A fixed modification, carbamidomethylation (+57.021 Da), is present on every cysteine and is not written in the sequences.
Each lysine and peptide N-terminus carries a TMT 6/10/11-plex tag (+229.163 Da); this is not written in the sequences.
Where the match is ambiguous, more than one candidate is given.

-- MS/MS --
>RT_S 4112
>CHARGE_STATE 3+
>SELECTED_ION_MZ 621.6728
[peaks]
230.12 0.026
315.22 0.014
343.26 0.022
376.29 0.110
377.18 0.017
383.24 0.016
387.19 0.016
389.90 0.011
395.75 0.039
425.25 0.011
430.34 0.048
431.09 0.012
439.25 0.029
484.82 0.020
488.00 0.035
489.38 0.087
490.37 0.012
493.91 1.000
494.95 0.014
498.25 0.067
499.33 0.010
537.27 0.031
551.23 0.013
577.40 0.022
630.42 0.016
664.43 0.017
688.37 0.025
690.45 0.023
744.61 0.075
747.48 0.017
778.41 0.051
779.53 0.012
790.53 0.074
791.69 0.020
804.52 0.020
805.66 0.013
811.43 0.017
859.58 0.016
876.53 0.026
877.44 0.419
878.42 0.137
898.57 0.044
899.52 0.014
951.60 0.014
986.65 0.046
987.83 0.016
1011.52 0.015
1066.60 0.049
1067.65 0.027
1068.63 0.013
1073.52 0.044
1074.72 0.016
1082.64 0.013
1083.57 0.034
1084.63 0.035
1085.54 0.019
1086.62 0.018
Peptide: FDNDGVPVWDLK (99%)
Modifications: only the fixed ones; Molecular formula: C81[13C]8H133N17[15N]2O24; Calculated monoisotopic mass: 1861.9980 Da; Matched intensity: 75%; Protein match: GS catalytic domain-containing protein (PECAL_1P07940, A0A8J2S3P4); Location: 113-124; Organism: Pelagomonas calceolata; Observed mass: 1861.997 Da; Stretches of unproven order: F1-G5, W9-D10
Fragment matches: {"y6^2": 493.91, "b6": 877.44, "b6 M+1": 878.42, "y1": 376.29, "y2": 489.38, "b11^2": 744.61, "y4": 790.53, "b5": 778.41, "b6-18^2": 430.34, "y6": 986.65, "b8": 1073.52, "y4^2": 395.75, "b7^2": 488.00, "b8^2": 537.27, "b6^2": 439.25, "y6-18^2": 484.82, "y4 M+1": 791.69, "y6 M+1": 987.83, "b5 M+1": 779.53, "y2 M+1": 490.37}

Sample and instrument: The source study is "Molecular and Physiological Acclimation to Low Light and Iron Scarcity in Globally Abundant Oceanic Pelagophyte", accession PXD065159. Biological source: Pelagomonas calceolata. Sample conditions: strain: CCMP1756; material: cells; medium: Aquil synthetic seawater; mixed conditions: iron replete, deplete and resupply at high and low light, day and night, plus pooled reference; fraction: 10. Peptides were produced with trypsin as the protease. Spectra from LTQ Orbitrap Velos, fragmentation method CID. MS2 resolution: low (0.5 m/z tolerance).